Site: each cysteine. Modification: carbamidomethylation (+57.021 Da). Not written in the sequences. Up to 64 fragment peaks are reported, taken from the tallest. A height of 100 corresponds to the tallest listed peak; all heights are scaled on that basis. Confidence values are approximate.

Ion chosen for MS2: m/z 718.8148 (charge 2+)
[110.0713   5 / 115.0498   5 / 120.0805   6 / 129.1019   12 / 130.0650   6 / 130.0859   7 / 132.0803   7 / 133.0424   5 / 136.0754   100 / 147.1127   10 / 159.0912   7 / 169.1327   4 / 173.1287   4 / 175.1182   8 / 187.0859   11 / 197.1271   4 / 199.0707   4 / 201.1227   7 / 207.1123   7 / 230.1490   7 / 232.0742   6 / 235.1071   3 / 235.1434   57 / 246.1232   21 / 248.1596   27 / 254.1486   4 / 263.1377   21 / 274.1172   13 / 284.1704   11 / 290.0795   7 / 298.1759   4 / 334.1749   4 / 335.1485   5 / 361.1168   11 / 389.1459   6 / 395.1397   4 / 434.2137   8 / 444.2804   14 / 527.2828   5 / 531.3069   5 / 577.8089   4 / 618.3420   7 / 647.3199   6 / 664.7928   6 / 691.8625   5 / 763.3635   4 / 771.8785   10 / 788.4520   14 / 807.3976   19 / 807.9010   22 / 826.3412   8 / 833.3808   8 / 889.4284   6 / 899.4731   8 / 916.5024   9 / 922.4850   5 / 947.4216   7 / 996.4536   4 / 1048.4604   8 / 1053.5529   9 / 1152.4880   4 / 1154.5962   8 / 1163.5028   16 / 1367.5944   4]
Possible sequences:
* SWDTNDANVVCR, 95%
Mods: only the fixed ones
Precursor mass error: +0.0 ppm
Share of listed intensity explained: 18%
Cleavages seen: 8 of 11
Neutral mass: 1435.615 Da
Termini: one end was not made by the enzyme
Residues whose order the peaks leave open: S1-W2, D6-A7, N8-V9
Peak annotations: a2 at 246.1232, y10 at 1163.5028, b2 at 274.1172, y1 at 175.1182, y3 at 434.2137, y9 at 1048.4604, y7 at 833.3808, imm(W) at 159.0912, y8 at 947.4216, y5 at 647.3199, b3 at 389.1459, y2 at 335.1485, imm(C(cam)) at 133.0424

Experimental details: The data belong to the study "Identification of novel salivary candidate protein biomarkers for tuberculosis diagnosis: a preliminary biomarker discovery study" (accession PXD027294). The biological source of the sample is Homo sapiens. The sample: material: saliva. The digest was prepared with trypsin. Precursors were fragmented using HCD; instrument: Q Exactive.